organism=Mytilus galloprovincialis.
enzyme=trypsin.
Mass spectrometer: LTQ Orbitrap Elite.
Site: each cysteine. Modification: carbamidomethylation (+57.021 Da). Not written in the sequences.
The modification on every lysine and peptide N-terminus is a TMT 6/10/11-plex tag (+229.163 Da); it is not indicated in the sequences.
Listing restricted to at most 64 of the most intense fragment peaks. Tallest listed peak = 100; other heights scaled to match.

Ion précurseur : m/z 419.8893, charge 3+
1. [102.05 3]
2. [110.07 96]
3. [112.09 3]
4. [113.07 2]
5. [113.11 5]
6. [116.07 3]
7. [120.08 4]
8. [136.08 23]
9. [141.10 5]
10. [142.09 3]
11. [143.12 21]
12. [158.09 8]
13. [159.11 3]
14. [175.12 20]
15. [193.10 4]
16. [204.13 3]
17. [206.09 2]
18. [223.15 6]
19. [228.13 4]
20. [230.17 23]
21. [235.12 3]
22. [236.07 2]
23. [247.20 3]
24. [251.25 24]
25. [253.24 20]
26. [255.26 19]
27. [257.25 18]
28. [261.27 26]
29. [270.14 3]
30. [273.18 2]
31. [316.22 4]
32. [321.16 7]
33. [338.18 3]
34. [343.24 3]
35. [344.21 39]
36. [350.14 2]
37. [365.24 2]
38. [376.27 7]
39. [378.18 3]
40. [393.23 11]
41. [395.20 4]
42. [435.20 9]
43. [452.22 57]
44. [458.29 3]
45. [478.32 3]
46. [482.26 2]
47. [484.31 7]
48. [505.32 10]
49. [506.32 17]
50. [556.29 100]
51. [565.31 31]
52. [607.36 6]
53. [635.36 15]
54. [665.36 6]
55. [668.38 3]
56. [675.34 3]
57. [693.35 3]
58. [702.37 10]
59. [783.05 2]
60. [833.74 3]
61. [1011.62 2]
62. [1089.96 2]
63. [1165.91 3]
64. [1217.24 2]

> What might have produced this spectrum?
NPDHIGGYR (99%)

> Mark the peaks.
556.29	b3
110.07	immonium H
452.22	y4
344.21	b1
565.31	y5
230.17	cleaved tag
136.08	immonium Y
175.12	y1
702.37	y6
435.20	y4-17
158.09	y1-17
321.16	y2-17
665.36	a4
395.20	y3
316.22	a1
228.13	int(IGG)
693.35	b4
338.18	y2
378.18	y3-17
675.34	b4-18
112.09	immonium R-17
350.14	int(PDH)

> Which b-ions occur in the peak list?
b1, b3 and b4.